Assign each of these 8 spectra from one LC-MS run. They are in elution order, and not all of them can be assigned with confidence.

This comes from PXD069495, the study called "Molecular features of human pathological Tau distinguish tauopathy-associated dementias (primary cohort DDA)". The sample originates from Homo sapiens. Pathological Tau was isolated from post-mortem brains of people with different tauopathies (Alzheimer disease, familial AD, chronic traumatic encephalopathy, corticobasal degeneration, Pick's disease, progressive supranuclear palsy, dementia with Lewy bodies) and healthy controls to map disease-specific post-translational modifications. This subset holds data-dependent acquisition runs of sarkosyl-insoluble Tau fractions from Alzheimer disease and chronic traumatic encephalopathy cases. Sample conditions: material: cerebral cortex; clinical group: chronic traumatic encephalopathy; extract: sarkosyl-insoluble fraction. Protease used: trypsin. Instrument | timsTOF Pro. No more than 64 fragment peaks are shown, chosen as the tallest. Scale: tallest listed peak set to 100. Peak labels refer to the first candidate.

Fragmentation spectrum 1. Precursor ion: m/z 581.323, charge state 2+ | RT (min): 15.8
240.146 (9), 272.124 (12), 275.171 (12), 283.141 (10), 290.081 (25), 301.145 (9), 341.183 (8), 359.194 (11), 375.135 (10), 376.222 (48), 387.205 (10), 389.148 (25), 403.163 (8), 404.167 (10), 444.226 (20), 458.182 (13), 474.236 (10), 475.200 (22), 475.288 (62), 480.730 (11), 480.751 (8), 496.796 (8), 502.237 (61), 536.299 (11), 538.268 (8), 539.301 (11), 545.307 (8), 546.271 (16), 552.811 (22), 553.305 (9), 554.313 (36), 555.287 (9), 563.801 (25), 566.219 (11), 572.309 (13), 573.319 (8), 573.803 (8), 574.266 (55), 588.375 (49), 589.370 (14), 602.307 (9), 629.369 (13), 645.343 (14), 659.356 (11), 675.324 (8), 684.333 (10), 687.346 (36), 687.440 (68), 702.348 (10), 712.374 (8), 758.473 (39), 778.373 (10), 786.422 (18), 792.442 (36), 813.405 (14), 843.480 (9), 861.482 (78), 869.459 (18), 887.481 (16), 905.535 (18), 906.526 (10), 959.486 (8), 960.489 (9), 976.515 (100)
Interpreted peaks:
y2+: 275.171
y3+: 376.222
y4+: 475.288
y5+: 588.375
y6+: 687.440
y7+: 758.473
y8+: 861.482
y9+: 976.515
y10++: 552.811
b3+: 301.145
b4+: 404.167
b5+: 475.200
b6+: 574.266
b7+: 687.346
b8+: 786.422
b9+: 887.481
y3-NH3+: 359.194
y8-H2O+: 843.480
y9-NH3+: 959.486
b3-H2O+: 283.141
b9-H2O+: 869.459
a6+: 546.271
a7+: 659.356
precursor-H2O++: 572.309
internal DCA: 290.081
internal CAVI: 387.205
internal DCAV: 389.148
y9-NH3+ isotope: 960.489
Sequences that fit: {"GKDCAVIVTQK": "confident"}
Molecular formula: C49H88N14O16S | Share of listed intensity explained: 62% | Protein: Proteasome subunit alpha type-6 (PSMA6, P60900) | Species: Homo sapiens

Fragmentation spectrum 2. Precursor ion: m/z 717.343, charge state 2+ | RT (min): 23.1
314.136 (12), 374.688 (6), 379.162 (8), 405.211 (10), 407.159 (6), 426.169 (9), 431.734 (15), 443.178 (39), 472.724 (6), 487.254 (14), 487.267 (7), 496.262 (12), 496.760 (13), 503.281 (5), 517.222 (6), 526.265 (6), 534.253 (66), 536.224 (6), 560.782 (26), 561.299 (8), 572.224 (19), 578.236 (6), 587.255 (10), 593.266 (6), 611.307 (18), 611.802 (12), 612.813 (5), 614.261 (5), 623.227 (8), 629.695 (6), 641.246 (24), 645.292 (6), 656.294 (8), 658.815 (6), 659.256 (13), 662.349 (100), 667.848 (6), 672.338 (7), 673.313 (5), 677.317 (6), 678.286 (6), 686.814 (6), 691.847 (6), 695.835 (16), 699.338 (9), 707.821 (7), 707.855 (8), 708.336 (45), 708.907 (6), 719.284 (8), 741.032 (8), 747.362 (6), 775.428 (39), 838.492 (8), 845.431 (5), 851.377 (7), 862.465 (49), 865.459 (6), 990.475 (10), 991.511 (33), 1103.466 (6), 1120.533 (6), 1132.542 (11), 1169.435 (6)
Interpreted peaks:
y3+: 405.211
y4+: 534.253
y5+: 662.349
y6+: 775.428
y7+: 862.465
y7++: 431.734
y8+: 991.511
y8++: 496.262
y9++: 560.782
y10++: 611.307
b3+: 314.136
b4+: 443.178
b5+: 572.224
b6+: 659.256
y4-NH3+: 517.222
y7-NH3+: 845.431
y8-H2O++: 487.254
b6-H2O+: 641.246
precursor-H2O++: 708.336
y8++ isotope: 496.760
Sequences that fit: {"[Glu->pyro-Glu]-ETTEESIKETER": "likely"}

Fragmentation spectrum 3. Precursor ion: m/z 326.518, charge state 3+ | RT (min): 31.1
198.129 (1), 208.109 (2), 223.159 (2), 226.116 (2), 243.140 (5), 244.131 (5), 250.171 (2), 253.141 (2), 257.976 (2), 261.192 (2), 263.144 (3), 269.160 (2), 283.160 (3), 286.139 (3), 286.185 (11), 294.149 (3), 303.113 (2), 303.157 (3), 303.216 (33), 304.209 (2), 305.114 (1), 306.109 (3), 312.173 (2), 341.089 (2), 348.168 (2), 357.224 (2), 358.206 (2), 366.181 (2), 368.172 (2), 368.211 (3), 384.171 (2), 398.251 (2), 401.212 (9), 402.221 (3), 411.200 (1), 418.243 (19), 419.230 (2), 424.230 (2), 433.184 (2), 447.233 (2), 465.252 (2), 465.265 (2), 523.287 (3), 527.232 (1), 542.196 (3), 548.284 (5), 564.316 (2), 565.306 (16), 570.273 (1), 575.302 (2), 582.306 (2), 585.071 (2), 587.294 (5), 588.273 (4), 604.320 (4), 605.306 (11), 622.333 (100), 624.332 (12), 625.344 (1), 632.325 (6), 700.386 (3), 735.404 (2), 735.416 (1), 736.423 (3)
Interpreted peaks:
y2+: 303.216
y3+: 418.243
y4+: 565.306
y4++: 283.160
y5+: 622.333
y6+: 735.416
y6++: 368.211
b7++: 402.221
y2-NH3+: 286.185
y3-NH3+: 401.212
y4-NH3+: 548.284
y5-H2O+: 604.320
y5-NH3+: 605.306
y5-NH3++: 303.157
internal DK: 244.131
Sequences that fit: {"IEIGFDKR": "confident"}
Molecular formula: C44H72N12O13 | Share of listed intensity explained: 65% | Protein: Unconventional myosin-Va (MYO5A, Q9Y4I1) | Species: Homo sapiens

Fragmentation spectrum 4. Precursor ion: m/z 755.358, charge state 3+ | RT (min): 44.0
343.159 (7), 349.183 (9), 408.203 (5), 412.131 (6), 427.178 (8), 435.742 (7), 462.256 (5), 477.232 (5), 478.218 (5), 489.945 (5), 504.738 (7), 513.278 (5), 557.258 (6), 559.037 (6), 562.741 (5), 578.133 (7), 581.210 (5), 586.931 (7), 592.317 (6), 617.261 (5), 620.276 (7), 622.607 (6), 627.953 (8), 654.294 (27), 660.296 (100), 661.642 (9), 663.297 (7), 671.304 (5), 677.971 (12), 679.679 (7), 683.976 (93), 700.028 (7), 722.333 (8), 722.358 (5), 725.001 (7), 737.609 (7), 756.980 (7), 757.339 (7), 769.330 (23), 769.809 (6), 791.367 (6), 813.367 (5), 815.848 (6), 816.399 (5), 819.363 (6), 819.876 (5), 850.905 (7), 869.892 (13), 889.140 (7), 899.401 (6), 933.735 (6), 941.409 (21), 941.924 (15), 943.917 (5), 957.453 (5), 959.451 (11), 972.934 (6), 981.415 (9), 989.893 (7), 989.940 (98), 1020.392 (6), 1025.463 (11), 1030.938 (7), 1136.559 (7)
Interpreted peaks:
y3+: 349.183
y7++: 408.203
y9+: 959.451
y14++: 769.330
y18++: 941.409
y19++: 989.940
y19+++: 660.296
y20++: 1025.463
y20+++: 683.976
y19-NH3++: 981.415
internal PSGT: 343.159
internal PSGTVD: 557.258
Sequences that fit: {"TLAPSGTVDNFSDSGHSEISSR": "probable"}
Molecular formula: C93H146N28O38 | Share of listed intensity explained: 52% | Protein: Rap guanine nucleotide exchange factor 2 (RAPGEF2, Q9Y4G8) | Species: Homo sapiens

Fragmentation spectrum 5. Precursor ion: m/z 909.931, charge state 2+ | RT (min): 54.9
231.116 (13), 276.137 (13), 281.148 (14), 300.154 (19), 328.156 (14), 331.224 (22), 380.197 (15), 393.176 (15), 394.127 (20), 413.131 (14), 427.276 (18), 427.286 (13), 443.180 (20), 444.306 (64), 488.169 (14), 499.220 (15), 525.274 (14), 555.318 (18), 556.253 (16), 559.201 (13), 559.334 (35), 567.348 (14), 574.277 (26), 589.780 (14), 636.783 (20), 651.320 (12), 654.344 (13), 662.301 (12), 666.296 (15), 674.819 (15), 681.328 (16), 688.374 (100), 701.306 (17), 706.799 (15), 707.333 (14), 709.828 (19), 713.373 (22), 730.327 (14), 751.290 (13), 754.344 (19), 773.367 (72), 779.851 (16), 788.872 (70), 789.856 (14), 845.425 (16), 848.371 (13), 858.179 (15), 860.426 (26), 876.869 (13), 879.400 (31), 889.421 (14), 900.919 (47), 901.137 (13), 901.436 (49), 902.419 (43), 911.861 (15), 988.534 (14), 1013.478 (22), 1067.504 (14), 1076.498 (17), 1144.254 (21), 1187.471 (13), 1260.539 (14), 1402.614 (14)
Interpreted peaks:
y2+: 331.224
y3+: 444.306
y4+: 559.334
y5+: 688.374
y7+: 860.426
y9+: 1076.498
y10++: 574.277
y13++: 709.828
y15++: 788.872
b3+: 300.154
b13+: 1260.539
y3-NH3+: 427.276
y13-NH3++: 701.306
y15-H2O++: 779.851
precursor-H2O++: 900.919
Sequences that fit: {"LEGTPSSASEGDEDLRR": "confident"}
Molecular formula: C72H119N23O32 | Share of listed intensity explained: 37% | Protein: Paralemmin-1 (PALM, O75781) | Species: Homo sapiens

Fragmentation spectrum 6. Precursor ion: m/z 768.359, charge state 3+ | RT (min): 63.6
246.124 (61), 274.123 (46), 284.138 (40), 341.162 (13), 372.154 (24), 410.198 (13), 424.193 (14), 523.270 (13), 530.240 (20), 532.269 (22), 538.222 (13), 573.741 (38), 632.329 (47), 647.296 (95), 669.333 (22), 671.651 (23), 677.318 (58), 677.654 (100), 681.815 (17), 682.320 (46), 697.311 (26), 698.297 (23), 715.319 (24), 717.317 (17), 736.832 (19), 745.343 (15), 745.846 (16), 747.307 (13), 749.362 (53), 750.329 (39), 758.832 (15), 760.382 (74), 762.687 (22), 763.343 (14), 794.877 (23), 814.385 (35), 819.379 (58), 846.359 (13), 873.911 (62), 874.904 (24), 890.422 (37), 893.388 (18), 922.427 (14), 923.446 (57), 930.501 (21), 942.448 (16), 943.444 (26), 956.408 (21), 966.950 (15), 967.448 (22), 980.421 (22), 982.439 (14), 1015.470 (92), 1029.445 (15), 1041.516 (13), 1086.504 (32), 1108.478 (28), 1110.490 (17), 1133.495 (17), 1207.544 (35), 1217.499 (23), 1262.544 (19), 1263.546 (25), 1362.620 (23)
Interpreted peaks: no ion series assigned
Sequences that fit: unassigned

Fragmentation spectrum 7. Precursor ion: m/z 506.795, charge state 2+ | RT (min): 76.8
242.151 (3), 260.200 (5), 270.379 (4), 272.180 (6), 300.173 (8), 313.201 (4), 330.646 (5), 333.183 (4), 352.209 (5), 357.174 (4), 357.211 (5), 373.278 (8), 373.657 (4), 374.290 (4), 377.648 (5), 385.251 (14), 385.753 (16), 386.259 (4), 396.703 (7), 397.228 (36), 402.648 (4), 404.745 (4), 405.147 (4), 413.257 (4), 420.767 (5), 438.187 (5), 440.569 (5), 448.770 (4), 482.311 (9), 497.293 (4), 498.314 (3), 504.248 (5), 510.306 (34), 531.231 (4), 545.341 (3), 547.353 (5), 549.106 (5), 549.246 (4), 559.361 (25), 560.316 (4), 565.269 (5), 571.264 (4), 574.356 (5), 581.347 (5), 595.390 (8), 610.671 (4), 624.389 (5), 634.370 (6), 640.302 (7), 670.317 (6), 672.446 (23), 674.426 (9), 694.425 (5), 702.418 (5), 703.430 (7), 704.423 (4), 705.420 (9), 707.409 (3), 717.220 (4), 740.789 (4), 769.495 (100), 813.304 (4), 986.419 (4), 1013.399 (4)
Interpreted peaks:
y2+: 260.200
y3+: 373.278
y4+: 559.361
y5+: 672.446
y6+: 769.495
y6++: 385.251
y7++: 420.767
b6+: 640.302
internal PLWL: 510.306
Sequences that fit: {"DGAPLWLLK": "confident"}
Molecular formula: C49H77N11O12 | Share of listed intensity explained: 42% | Protein: F-box only protein 2 (FBXO2, Q9UK22) | Species: Homo sapiens

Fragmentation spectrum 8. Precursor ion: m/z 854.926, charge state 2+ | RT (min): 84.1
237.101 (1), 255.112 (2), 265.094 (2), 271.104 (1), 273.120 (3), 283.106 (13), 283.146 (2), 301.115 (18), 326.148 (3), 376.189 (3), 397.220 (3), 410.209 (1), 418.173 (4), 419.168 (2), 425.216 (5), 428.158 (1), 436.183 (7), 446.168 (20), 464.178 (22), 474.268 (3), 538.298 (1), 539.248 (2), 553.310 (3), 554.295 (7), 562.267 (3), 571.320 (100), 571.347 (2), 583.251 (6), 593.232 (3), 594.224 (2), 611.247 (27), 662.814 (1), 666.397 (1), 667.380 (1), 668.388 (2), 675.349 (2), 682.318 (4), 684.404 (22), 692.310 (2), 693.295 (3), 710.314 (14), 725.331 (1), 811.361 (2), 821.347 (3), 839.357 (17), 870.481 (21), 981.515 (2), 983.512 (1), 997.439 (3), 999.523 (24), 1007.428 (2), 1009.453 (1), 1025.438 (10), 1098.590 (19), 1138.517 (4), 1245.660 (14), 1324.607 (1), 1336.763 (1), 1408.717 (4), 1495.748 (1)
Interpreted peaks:
y4+: 474.268
y5+: 571.320
y6+: 684.404
y7+: 870.481
y8+: 999.523
y9+: 1098.590
y10+: 1245.660
y5-NH3+: 554.295
y6-NH3+: 667.380
y8-H2O+: 981.515
b3-H2O+: 271.104
internal FVE: 376.189
internal WIP: 397.220
internal PNNV: 425.216
internal FVEW: 562.267
y6-NH3+ isotope: 668.388
Sequences that fit: {"NSSC[Propionamide]FVEWIPNNVK selected as M+1": "probable"}
Molecular formula: C76H114N20O23S | Share of listed intensity explained: 51% | Protein: Tubulin beta-1 chain (TUBB1, Q9H4B7) | Species: Homo sapiens